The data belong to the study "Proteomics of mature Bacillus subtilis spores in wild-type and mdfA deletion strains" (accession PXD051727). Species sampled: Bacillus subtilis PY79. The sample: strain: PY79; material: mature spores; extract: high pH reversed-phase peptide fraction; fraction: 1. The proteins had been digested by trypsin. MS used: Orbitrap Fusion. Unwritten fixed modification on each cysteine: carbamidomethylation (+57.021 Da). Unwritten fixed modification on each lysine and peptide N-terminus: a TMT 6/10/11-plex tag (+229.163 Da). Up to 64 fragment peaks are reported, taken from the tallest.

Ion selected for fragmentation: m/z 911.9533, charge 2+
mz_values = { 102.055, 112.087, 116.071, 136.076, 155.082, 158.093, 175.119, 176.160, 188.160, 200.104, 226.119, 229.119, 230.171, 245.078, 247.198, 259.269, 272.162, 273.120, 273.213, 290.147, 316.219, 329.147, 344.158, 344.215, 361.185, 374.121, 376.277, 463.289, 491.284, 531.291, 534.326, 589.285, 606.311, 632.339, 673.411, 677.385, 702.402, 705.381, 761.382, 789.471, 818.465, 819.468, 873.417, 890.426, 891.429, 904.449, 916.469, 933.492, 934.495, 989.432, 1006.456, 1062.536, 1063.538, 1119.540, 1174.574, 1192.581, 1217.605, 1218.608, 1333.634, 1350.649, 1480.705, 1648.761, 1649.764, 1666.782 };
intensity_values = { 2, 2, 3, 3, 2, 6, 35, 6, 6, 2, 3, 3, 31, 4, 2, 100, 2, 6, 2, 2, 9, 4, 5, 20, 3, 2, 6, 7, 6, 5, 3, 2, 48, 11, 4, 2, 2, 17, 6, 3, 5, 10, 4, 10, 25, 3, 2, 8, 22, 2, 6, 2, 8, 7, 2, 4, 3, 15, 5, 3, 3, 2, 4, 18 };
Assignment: NFDVLDEETGLADR (confidence 0.99)
Mods: only the fixed ones; Calculated mass: 1821.8948 Da; Mass error: -1.5 ppm; Matched intensity: 46%; Bond coverage: 12 of 13; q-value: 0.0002; Organism: Bacillus subtilis; Neutral mass: 1821.892 Da
Ion assignments:
175.12,y1
290.15,y2
361.19,y3
531.29,y5
632.34,y6
761.38,y7
890.43,y8
1217.61,y11
344.22,b1
491.28,b2
606.31,b3
705.38,b4
818.47,b5
933.49,b6
1062.54,b7
158.09,y1-NH3
273.12,y2-NH3
344.16,y3-NH3
589.29,b3-NH3
916.47,b6-NH3
316.22,a1
463.29,a2
677.39,a4
272.16,internal TGL
374.12,internal DEE
102.06,E immonium
112.09,R-NH3 immonium
230.17,whole tag